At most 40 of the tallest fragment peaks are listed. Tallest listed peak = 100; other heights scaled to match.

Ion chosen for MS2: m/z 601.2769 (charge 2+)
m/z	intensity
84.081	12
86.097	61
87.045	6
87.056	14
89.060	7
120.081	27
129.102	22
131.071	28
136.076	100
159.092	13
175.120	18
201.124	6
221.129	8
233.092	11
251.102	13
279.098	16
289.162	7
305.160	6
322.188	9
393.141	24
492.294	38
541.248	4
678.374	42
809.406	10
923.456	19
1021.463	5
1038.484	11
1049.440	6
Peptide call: YDNMWGIFR
Probability: 0.99
Modifications: none | Elemental formula: C56H76N14O14S | Share of listed intensity explained: 77% | Backbone bonds with an ion: 7 of 8 | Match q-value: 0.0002 | Taxon: Plasmodium falciparum | Neutral mass: 1200.539 Da
Interpreted peaks:
84.081	12	?
86.097	61	imm(L/I)
87.045	6	?
87.056	14	imm(N)
89.060	7	?
120.081	27	imm(F)
129.102	22	?
131.071	28	?
136.076	100	imm(Y)
159.092	13	imm(W)
175.120	18	y1+
201.124	6	?
221.129	8	?
233.092	11	?
251.102	13	a2+
279.098	16	b2+
289.162	7	?
305.160	6	y2-NH3+
322.188	9	y2+
393.141	24	b3+
492.294	38	y4+
541.248	4	?
678.374	42	y5+
809.406	10	?
923.456	19	y7+
1021.463	5	y8-NH3+
1038.484	11	y8+
1049.440	6	?

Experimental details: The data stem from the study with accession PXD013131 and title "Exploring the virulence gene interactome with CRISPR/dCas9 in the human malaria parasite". Sample source (organism): Plasmodium falciparum 3D7. Recorded for this sample: strain: 3D7. The proteins underwent trypsin digestion. How were the spectra acquired? On Q Exactive HF-X, using HCD.